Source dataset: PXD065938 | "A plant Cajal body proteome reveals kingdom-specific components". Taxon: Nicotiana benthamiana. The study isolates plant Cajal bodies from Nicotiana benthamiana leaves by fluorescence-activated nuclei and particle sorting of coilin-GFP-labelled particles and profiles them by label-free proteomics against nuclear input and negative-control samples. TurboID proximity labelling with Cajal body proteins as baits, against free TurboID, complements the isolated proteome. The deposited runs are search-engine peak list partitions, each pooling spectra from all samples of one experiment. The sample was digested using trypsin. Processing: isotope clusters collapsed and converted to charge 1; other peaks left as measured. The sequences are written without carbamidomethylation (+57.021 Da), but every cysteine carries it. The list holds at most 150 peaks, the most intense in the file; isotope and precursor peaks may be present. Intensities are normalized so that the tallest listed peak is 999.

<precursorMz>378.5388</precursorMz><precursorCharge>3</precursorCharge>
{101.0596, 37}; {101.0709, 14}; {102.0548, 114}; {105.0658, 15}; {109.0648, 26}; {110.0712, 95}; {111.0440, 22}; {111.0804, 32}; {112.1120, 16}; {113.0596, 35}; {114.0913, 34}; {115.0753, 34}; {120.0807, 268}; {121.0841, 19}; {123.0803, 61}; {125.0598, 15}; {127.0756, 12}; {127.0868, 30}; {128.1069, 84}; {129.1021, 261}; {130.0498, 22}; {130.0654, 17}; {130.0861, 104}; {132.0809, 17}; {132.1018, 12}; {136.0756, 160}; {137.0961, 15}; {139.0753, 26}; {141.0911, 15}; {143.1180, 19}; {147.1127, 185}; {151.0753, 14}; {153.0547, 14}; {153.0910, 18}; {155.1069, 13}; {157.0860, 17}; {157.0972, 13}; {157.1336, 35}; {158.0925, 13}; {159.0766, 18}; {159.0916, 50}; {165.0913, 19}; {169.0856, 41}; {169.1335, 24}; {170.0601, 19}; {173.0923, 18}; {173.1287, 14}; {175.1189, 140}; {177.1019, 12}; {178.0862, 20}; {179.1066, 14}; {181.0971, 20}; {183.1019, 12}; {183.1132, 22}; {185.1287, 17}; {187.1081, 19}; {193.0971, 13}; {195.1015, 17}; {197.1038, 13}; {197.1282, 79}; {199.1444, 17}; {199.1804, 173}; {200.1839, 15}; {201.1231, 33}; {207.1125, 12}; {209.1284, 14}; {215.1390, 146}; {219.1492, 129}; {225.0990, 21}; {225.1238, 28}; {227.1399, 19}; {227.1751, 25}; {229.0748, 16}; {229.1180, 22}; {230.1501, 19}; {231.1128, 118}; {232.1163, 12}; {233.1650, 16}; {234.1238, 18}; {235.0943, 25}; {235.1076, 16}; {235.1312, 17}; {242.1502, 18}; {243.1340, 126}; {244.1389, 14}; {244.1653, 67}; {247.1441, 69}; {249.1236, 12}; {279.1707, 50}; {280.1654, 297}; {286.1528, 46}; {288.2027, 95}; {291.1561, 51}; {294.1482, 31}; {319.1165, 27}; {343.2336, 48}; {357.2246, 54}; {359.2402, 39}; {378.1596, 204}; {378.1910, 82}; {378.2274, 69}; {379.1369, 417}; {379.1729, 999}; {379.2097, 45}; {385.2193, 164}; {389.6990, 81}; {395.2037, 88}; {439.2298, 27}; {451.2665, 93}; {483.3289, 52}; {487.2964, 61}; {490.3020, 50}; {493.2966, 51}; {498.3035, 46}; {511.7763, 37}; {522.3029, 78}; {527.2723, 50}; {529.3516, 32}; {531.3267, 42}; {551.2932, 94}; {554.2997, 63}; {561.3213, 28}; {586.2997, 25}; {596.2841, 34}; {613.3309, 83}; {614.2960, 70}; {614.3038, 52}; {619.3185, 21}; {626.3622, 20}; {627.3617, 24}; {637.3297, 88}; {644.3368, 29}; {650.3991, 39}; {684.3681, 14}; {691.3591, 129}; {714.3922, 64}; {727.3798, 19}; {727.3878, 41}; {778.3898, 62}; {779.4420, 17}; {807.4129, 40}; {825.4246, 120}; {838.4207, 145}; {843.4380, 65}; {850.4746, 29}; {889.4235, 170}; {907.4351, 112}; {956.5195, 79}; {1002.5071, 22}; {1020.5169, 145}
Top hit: LLESHFLM(+15.99)K
Match confidence: 99%
Mods: oxidation on M8
Calculated monoisotopic mass: 1132.5951 Da
Explained intensity: 27%
Neutral mass: 1132.595 Da
Fragment annotation: 147.1127 (y1 +K), 294.1482 (y2 +M(+15.99)), 554.2997 (y4 +FL), 691.3591 (y5 +H), 778.3898 (y6 +S), 389.6990 (y6^2), 907.4351 (y7 +E), 1020.5169 (y8 +L), 227.1751 (b2 +LL), 727.3798 (b6), 129.1021 (y1-18), 130.0861 (y1-17), 230.1501 (y2-64), 343.2336 (y3-64), 490.3020 (y4-64), 627.3617 (y5-64), 714.3922 (y6-64), 843.4380 (y7-64), 889.4235 (y7-18), 956.5195 (y8-64), 1002.5071 (y8-18), 199.1804 (a2), 102.0548 (immonium E), 110.0712 (immonium H), 120.0807 (immonium F), 121.0841 (immonium F M+1), 200.1839 (a2 M+1)